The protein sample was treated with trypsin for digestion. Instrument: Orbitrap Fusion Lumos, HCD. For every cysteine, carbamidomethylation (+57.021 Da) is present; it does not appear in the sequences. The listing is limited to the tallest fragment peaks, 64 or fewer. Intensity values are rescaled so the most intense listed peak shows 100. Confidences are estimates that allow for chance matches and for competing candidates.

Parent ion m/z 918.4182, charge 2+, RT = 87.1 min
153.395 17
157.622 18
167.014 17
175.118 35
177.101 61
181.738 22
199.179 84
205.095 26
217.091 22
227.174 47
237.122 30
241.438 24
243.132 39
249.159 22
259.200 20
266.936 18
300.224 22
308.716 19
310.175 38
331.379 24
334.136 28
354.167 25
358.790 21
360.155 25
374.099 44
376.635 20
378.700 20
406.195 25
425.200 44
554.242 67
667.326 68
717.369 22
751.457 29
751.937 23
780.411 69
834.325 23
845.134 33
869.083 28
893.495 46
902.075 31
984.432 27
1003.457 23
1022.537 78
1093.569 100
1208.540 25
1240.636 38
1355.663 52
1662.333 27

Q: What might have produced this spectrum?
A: GFEM[Oxidation]DFAELLLEDYK - very high, 99%

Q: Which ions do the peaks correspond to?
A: y2 at 310.175; y3 at 425.200; y4 at 554.242; y5 at 667.326; y6 at 780.411; y7 at 893.495; y8 at 1022.537; y9 at 1093.569; y10 at 1240.636; y11 at 1355.663; b2 at 205.095; b3 at 334.136; a2 at 177.101; internal LL-CO at 199.179; internal LL at 227.174; internal EL at 243.132

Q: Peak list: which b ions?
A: b2 and b3.

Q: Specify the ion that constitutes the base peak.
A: m/z 1093.569 corresponds to y9, i.e. the last 9 residues (AELLLEDYK), charge 1+.